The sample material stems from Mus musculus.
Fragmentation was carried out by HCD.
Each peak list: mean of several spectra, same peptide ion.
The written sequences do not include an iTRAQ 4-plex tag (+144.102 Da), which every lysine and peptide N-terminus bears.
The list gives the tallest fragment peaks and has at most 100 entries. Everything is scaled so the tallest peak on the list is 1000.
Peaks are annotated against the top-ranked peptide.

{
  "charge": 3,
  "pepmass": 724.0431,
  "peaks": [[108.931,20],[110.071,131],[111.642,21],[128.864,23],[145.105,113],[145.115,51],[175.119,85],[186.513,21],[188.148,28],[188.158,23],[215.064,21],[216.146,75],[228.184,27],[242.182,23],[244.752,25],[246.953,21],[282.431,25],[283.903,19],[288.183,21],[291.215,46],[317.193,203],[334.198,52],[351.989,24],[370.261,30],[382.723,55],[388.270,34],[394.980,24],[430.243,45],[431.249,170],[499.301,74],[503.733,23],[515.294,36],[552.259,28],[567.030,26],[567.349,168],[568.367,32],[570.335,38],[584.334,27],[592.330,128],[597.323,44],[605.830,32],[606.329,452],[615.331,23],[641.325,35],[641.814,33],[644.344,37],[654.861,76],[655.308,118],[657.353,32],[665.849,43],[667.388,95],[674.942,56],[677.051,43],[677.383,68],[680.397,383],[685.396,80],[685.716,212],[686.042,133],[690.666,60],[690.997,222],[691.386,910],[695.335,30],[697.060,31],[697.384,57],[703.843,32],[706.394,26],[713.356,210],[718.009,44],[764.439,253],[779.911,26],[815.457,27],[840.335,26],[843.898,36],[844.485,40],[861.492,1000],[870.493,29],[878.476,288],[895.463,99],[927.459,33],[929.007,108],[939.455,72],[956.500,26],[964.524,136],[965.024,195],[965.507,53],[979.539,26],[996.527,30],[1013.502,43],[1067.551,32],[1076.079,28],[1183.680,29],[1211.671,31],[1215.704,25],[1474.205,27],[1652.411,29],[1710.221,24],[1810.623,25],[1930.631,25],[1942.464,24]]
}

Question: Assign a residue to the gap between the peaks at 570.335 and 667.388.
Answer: The residue matching the gap of 97.053 is proline (P), residue mass 97.053.

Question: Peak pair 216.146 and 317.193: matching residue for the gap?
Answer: Between the peaks lies a gap of 101.047, matching threonine (T), for which the residue mass is 101.048.

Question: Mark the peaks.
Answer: 145.105 is intact tag | 175.119 is y1 | 188.148 is a1 | 216.146 is b1 | 317.193 is b2 | 334.198 is y6^2 | 370.261 is internal-KP | 382.723 is y7^2 | 431.249 is y8^2 | 499.301 is internal-PEK | 515.294 is b4 | 567.349 is y9^2 | 570.335 is y5 | 606.329 is b9-H3PO4^2 | 654.861 is b10-H3PO4^2 | 667.388 is y6 | 680.397 is y11^2 | 691.386 is parent-H3PO4^3 | 695.335 is b10-NH3^2 | 703.843 is b10^2 | 713.356 is b6-H3PO4 | 764.439 is y7 | 861.492 is y8 | 878.476 is y15-H3PO4^2 | 927.459 is y15^2 | 929.007 is y16-H3PO4^2 | 939.455 is b8-H3PO4

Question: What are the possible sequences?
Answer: ATPTES[Phospho]PEKPPPPAVQR (99%)